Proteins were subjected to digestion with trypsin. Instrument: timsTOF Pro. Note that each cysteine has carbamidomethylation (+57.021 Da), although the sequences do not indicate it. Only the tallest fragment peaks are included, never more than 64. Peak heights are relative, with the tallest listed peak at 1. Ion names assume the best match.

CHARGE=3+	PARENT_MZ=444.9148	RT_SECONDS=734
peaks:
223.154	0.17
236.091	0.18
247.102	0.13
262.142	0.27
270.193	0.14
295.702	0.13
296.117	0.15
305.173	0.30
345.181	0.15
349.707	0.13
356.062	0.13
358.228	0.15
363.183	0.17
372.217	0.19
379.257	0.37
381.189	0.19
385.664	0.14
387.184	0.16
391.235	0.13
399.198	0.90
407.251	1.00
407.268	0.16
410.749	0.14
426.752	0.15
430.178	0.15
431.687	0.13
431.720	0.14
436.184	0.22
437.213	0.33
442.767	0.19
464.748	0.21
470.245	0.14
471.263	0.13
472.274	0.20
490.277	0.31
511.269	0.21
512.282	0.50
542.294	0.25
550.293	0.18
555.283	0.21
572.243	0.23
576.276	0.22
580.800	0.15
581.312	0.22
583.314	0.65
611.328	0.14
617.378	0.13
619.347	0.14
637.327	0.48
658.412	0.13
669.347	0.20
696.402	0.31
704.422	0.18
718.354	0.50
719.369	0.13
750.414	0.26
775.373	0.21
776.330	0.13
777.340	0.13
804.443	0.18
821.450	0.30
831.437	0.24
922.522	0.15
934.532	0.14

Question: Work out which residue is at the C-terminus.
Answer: It is lysine (K).

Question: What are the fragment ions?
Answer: y2 +DK 262.142, y3 +H 399.198, y4 +I 512.282, y5 +A 583.314, y6 +L 696.402, b5 637.327, b6 +L 750.414, b7 +A 821.450, b8 +I 934.532, y3-18 381.189, b4-18 490.277, a2 223.154, int KEE 387.184, int AIHD 437.213

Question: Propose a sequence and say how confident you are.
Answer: HLKEELAIHDK
Chance of being right: 0.99

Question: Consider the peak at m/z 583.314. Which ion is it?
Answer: Assignment for m/z 583.314: y5, i.e. the last 5 residues (AIHDK), charge 1+.

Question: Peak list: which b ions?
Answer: b5, b6, b7 and b8.